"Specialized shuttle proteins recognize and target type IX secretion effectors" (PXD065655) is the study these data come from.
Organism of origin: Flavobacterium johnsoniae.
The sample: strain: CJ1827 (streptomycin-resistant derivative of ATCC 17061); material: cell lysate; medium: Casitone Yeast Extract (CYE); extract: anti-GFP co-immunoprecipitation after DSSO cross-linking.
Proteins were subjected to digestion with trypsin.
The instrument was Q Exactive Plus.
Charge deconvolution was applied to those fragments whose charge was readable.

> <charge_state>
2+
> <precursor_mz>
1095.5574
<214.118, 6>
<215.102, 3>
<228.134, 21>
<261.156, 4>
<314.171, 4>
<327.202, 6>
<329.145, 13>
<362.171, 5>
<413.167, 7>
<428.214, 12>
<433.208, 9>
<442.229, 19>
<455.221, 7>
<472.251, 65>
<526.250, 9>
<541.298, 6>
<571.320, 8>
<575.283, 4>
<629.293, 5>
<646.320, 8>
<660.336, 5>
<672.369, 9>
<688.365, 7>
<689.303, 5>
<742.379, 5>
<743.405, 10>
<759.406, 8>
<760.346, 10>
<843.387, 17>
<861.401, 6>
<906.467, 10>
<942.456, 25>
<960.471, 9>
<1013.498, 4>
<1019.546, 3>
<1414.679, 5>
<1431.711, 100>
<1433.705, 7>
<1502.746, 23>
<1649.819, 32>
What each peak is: int NV at 214.118, int VD at 215.102, b2 at 228.134, y2 at 261.156, int VDV at 314.171, b3 at 327.202, int NVD at 329.145, int DVF at 362.171, int PGEE at 413.167, int NVDV at 428.214, int DVFA at 433.208, b4 at 442.229, y4-NH3 at 455.221, y4 at 472.251, int PGEEI at 526.250, b5 at 541.298, y5 at 571.320, y6 at 672.369, b6 at 688.365, b7-NH3 at 742.379, y7 at 743.405, b7 at 759.406, y8 at 906.467, y9 at 1019.546, y13-NH3 at 1414.679, y13 at 1431.711, y14 at 1502.746, y15 at 1649.819
Top candidate: INVDVFAPGEEIYATVPNNK
How sure: 0.99
Runners-up: n/a
Modifications: none
Molecular formula: C99H152N24O32
Theoretical neutral mass: 2189.1004 Da
Precursor error: -0.1 ppm
Intensity explained: 80%
Backbone bonds with an ion: 13 of 19
Measured neutral mass: 2189.100 Da
Residues the ladder does not order: I1-N2, P8-E11, P17-N18, N19-K20